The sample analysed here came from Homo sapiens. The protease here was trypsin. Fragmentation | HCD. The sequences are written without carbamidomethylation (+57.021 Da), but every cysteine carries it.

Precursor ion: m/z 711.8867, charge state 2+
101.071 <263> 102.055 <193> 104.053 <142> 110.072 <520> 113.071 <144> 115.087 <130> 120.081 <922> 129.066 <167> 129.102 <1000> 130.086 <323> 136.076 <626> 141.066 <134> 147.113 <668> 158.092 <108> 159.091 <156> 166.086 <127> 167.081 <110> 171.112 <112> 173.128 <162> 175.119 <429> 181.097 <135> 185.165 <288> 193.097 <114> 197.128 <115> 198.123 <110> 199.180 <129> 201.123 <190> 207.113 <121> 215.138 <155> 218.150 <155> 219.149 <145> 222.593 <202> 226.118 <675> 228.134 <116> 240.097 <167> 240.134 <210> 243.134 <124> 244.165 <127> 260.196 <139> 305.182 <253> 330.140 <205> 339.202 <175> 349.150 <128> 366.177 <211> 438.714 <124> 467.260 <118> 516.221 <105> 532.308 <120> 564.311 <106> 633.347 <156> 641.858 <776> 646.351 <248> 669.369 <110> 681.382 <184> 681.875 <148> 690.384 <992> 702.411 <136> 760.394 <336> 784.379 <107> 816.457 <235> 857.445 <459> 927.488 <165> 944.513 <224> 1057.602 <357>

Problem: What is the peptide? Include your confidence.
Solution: [Carbamyl]-PPQLQNGLNLSAK
Estimated confidence: 0.99

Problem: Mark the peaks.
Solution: immonium Q (101.071) | a1 (113.071) | y1-H2O (129.102) | y1-NH3 (130.086) | b1 (141.066) | y1 (147.113) | y2-NH3 (201.123) | y2 (218.150) | y3 (305.182) | internal-PQL (339.202) | b3-NH3 (349.150) | b3 (366.177) | internal-PQLQ (467.260) | y5 (532.308) | y12-NH3++ (633.347) | y12++ (641.858) | y7 (702.411) | y8 (816.457) | y9-NH3 (927.488) | y9 (944.513) | y10 (1057.602)